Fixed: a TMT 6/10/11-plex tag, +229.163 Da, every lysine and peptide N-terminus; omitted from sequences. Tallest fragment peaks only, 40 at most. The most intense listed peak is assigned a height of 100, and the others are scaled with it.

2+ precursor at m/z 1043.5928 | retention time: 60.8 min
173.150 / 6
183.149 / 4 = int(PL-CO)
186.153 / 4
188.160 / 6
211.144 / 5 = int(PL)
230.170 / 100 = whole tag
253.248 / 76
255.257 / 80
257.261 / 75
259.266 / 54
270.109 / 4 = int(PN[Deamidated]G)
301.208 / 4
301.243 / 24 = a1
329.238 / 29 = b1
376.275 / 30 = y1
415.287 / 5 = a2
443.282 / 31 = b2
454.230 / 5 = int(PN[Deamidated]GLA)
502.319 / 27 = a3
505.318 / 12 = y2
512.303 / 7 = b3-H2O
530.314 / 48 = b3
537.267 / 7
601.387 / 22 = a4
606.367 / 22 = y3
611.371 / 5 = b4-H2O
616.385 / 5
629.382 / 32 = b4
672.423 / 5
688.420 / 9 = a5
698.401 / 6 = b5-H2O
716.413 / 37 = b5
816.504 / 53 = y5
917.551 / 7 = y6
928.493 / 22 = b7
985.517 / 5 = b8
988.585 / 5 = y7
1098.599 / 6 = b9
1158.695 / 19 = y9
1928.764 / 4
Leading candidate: VNSVSPN[Deamidated]GLATPLTEK
Estimated probability: 0.98
Elemental formula: C86[13C]8H158N20[15N]2O30; Error: -0.6 ppm; Backbone bonds with an ion: 13 of 15

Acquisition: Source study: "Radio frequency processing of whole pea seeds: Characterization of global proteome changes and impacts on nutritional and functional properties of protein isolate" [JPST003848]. This sample is of Lathyrus oleraceus subsp. oleraceus origin. Experimental condition: material: seed protein isolate. Digestion of the proteins employed trypsin. MS used: Q Exactive.